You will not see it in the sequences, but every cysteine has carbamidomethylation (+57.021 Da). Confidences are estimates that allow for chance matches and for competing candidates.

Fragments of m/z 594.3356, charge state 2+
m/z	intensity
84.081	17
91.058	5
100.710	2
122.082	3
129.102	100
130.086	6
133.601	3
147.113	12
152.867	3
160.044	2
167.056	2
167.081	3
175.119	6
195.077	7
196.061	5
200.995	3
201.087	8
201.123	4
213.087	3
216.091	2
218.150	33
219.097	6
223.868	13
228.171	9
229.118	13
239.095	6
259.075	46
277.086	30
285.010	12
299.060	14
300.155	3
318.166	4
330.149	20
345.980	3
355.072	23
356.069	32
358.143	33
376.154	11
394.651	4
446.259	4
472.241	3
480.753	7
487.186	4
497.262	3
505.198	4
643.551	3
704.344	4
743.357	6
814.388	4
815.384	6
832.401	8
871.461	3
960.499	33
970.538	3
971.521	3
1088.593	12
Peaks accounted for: 84.081 immonium K-NH3, 129.102 y1-H2O, 130.086 y1-NH3, 147.113 y1, 201.123 y2-NH3, 218.150 y2, 228.171 b2, 300.155 internal LDA, 446.259 y4, 472.241 y8-NH3^2, 480.753 y8^2, 704.344 y6, 814.388 y7-H2O, 815.384 y7-NH3, 832.401 y7, 960.499 y8, 1088.593 y9
Candidate: VKKQEELDAK
Assignment confidence: high, 99%
Monoisotopic mass: 1186.6558 Da
Mass error: +0.8 ppm
Explained intensity: 43%
Protein match: Acetolactate synthase catalytic subunit, mitochondrial (ILV2, P07342)
Location: 619-628
Taxon: Saccharomyces cerevisiae
Stretches of unproven order: L7-D8

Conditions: Species in the dataset: Chlamydomonas reinhardtii and Saccharomyces cerevisiae. The sample: material: cell lysate; medium: full medium with 2% glucose; extract: GFP-Trap co-immunoprecipitation, on-bead tryptic digest. Digestion protease: trypsin. The measurements were made on Q Exactive HF. Fragments with a clear isotope pattern were recalculated as singly charged ions.